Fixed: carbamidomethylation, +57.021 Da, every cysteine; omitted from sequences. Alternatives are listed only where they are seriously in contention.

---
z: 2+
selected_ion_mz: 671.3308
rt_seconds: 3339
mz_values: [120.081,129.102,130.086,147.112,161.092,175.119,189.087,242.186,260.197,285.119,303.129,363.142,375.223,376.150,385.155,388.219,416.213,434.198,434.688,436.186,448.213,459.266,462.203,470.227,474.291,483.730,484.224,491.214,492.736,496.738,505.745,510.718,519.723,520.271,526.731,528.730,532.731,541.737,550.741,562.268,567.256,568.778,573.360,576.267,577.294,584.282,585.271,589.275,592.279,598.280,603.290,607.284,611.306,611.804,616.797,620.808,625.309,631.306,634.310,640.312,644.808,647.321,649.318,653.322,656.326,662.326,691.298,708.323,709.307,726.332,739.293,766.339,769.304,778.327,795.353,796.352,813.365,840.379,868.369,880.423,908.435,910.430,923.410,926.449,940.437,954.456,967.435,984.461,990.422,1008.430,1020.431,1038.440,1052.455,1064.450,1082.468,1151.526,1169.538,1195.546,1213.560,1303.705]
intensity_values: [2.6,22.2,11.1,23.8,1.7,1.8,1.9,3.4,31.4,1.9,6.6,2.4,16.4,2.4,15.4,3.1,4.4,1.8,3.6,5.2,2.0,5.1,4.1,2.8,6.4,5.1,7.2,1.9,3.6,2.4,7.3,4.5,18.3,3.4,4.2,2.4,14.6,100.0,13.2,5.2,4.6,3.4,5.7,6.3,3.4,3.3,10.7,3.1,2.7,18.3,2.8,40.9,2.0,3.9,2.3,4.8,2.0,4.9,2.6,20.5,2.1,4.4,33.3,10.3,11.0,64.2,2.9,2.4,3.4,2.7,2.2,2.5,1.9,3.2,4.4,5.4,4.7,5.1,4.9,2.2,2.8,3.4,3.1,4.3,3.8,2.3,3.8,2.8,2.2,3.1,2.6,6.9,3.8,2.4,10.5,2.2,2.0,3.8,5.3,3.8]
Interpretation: TSNILSDVVDLK, carrying a calcium ion in place of two protons (+37.947 Da) at an undetermined site
Estimated confidence: high, 90%
From protein: Lectin (LE1, P05046)
Protein positions: 218-229
Protein's organism: Glycine max
Observed mass: 1340.647 Da
Explained peaks:
| m/z | ion |
|---|---|
| 129.102 | y1-H2O |
| 130.086 | y1-NH3 |
| 147.112 | y1 |
| 161.092 | a2 |
| 189.087 | b2 |
| 242.186 | y2-H2O |
| 260.197 | y2 |
| 285.119 | b3-H2O |
| 303.129 | b3 |
| 375.223 | y3 |
| 388.219 | a4 |
| 416.213 | b4 |
| 474.291 | y4 |
| 520.271 | y9^2+ |
| 568.778 | y10-NH3^2+ |
| 573.360 | y5 |
| 577.294 | y10^2+ |
| 611.804 | y11-H2O^2+ |
| 620.808 | y11^2+ |
| 662.326 | p-H2O^2+ |
| 708.323 | y6-H2O |
| 709.307 | y6-NH3 |
| 726.332 | y6 |
| 769.304 | b7 |
| 795.353 | y7-H2O |
| 813.365 | y7 |
| 840.379 | a8 |
| 868.369 | b8 |
| 908.435 | y8-H2O |
| 926.449 | y8 |
| 967.435 | b9 |
| 1064.450 | b10-H2O |
| 1082.468 | b10 |
| 1195.546 | b11 |

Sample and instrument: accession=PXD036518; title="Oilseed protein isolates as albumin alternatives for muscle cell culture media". Sample conditions: organism: Glycine max; material: soybean protein isolate; extract: alkaline extraction, acid precipitation, soluble at pH 7.2, ultrafiltration 3 kDa. For digestion, trypsin was used. These are HCD spectra acquired on Orbitrap Exploris 480.